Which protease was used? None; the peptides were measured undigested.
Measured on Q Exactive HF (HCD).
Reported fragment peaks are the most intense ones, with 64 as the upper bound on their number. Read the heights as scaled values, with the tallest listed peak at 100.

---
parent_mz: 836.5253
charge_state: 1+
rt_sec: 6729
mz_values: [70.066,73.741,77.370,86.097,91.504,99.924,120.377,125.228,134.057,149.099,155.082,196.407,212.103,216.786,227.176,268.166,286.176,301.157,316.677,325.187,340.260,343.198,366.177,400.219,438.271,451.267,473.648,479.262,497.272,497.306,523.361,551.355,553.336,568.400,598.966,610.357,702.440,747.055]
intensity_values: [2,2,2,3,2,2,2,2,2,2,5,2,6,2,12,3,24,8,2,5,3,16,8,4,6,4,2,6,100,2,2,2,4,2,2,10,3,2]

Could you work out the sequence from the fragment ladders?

Taking the precursor at m/z 836.5253 with its charge of 1+, we get a neutral mass of 835.518 Da.

Take water plus a proton (19.018) as the start and read the y series from the C-terminus:
y? 286.176: +267.158 = residues not identified by this step
y? 343.198: +57.022 = G
y? 400.219: +57.021 = G
y? 497.272: +97.053 = P
y? 610.357: +113.085 = L/I
Last y -> MH+ (whole peptide): 226.17 = a gap consistent with L/I + L/I

b series, N-terminal end first, starting from the mass of a proton (1.007):
b2 227.176: +226.169 = a gap consistent with L/I + L/I
b3 340.260: +113.084 = L/I
b? 551.355: +211.095 = a mass that would fit N + P
Delta mass, final b ion to full peptide (MH+ minus water): 267.16 = residues not identified by this step

The steps fix [226.169 Da]LPGG[267.158 Da], where a mass stands for residues that they leave open. I and L are not distinguished.

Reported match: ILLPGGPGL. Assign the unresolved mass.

Gap 226.169 -> IL (226.168)
Gap 267.158 -> PGL (267.158)
Peptide mass: 835.517 Da (calculated).

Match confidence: 0.99
Ions assigned: 497.27 [y6], 286.18 [y3], 343.20 [y4], 227.18 [b2], 610.36 [y7], 366.18 [int PGGPG], 212.10 [int PGG], 325.19 [y4-H2O], 155.08 [int PG], 400.22 [y5], 340.26 [b3], 268.17 [y3-H2O], 86.10 [imm. L/I], 523.36 [a6], 551.36 [b6], 70.07 [imm. P]